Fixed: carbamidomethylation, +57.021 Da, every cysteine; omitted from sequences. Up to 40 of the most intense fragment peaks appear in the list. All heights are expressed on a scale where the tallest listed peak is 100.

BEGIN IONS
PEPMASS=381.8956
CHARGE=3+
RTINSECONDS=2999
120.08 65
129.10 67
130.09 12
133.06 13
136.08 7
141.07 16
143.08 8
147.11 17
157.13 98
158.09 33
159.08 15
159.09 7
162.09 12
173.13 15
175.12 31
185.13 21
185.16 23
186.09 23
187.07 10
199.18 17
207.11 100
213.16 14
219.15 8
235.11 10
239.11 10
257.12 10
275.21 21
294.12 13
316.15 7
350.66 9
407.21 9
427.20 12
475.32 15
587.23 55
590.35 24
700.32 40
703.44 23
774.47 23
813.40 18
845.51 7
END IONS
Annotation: 129.10 is y1-H2O | 130.09 is y1-NH3 | 147.11 is y1 | 157.13 is a2 | 185.13 is b2 | 257.12 is internal NAA | 275.21 is y2 | 316.15 is internal LDS | 475.32 is y4 | 590.35 is y5 | 703.44 is y6 | 774.47 is y7 | 845.51 is y8
Rank 1: ALNAALDSIKK
Posterior probability: 99%
Modifications: none; Theoretical neutral mass: 1142.6659 Da; Error: -0.8 ppm; Matched intensity: 37%; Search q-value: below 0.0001; From protein: Histone-like bacterial DNA-binding protein (hupB, Q1LE15); Position in protein: 24-34; Organism: Cupriavidus metallidurans
Likely also present: SFVLICHDR, charge 3, m/z 382.86; its peaks: 175.12 is y1 | 235.11 is b2 | 427.20 is y3 | 587.23 is y4 | 700.32 is y5 | 813.40 is y6

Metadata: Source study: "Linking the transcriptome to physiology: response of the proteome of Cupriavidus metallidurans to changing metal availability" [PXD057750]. In terms of species, the sample is from Cupriavidus metallidurans CH34. Cupriavidus metallidurans CH34 and its plasmid-free derivative AE104 were challenged with a toxic metal mix or starved of metals with EDTA and compared with untreated controls. Label-free bottom-up proteomics measured the proteome changes after 3 hours (1.5 cell duplications), in soluble and membrane fractions. Conditions of this sample: medium: Tris-buffered mineral salt medium with sodium gluconate. The sample was digested using trypsin. Spectra were recorded on Orbitrap Exploris 480 using HCD fragmentation.